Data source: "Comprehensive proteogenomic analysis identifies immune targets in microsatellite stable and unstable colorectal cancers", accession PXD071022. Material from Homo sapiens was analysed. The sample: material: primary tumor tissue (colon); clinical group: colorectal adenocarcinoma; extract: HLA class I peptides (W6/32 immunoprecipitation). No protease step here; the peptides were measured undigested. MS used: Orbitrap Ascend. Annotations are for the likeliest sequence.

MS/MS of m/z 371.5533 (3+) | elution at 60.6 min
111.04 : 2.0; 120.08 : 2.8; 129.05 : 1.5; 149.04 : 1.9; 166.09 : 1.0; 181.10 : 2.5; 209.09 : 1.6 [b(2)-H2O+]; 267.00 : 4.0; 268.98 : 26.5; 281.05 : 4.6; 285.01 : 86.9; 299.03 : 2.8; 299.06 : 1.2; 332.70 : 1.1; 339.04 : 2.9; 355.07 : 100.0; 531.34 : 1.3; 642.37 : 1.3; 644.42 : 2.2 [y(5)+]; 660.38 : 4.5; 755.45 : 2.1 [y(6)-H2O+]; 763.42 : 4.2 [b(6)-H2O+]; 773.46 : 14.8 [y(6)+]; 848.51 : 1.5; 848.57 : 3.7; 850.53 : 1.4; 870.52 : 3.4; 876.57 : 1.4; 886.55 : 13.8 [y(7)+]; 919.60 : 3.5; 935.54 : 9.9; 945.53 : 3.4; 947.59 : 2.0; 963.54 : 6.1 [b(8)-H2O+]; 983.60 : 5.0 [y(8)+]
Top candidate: EPLERRLSL
Confidence: very likely
Calculated monoisotopic mass: 1111.6350 Da
Bonds covered: 4 of 8
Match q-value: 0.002
Neutral mass: 1111.638 Da
Order taken from the database: R5-L9